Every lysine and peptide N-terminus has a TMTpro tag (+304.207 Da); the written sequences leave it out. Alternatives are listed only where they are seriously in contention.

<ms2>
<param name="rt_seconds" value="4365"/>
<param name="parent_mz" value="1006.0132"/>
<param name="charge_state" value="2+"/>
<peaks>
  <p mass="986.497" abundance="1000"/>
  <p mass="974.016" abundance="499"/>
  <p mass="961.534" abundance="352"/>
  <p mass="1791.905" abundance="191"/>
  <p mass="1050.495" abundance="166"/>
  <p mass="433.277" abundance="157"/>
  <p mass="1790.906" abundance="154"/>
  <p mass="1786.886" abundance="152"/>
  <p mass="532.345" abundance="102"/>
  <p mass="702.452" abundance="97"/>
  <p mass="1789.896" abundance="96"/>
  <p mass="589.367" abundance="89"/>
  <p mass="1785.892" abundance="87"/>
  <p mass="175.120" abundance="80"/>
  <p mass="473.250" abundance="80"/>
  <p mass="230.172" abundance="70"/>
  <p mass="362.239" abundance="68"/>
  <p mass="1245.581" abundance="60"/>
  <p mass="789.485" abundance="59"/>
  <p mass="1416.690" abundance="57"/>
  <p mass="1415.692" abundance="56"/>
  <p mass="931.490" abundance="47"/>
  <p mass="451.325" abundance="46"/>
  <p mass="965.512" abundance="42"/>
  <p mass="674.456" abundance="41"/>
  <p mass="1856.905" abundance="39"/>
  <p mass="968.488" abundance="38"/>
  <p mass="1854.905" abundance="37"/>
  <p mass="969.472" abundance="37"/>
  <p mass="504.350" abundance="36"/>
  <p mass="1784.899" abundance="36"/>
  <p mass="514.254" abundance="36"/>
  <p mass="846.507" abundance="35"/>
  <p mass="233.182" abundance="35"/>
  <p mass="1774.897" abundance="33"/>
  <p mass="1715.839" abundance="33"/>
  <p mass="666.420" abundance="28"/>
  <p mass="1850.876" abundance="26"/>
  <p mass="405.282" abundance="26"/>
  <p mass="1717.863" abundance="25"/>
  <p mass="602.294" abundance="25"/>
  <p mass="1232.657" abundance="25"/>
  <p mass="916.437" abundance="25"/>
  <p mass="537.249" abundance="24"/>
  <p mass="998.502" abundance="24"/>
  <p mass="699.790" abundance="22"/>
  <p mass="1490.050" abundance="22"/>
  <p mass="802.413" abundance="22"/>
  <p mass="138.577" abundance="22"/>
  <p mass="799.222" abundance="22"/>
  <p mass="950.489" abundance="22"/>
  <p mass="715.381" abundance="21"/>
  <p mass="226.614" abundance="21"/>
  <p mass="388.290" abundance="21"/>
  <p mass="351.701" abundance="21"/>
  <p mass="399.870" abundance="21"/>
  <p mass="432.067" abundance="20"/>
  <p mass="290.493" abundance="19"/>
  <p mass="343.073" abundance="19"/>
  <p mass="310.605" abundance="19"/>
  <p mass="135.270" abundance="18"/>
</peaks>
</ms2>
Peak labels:
* 175.12 = y1
* 537.25 = y4
* 1050.50 = y9
* 362.24 = b1
* 433.28 = b2
* 532.35 = b3
* 589.37 = b4
* 702.45 = b5
* 789.49 = b6
* 846.51 = b7
* 961.53 = b8
* 1232.66 = b11
* 473.25 = y4-CH4SO
* 602.29 = y5-CH4SO
* 715.38 = y6-CH4SO
* 802.41 = y7-CH4SO
* 986.50 = y9-CH4SO
* 1245.58 = y12-CH4SO
* 1415.69 = y14-CH4SO
* 405.28 = a2
* 504.35 = a3
* 674.46 = a5
* 974.02 = parent-CH4SO^2
* 514.25 = internal PSSLE
* 1416.69 = y14-CH4SO isotope
Candidate: GAVGLSGDPSSLESQM(+15.99)R, near certain
Elemental formula: C76[13C]7H140N22[15N]2O31S | Calculated mass: 2010.0013 Da | Precursor error: +5.3 ppm | Protein's organism: Mus musculus

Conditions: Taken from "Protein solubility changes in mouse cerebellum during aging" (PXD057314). The sample originates from Mus musculus. The study examines how protein solubility in mouse cerebellum changes with age, profiling soluble and insoluble (insolubilome) tissue fractions. Samples were pooled in one 18-plex TMT set, and each run is one basic pH reverse phase fraction of that pooled mix. Sample conditions: run type: fraction series; material: cerebellum; fraction: 54. Digestion enzyme: trypsin. Run on Orbitrap Exploris 480, fragmented with HCD.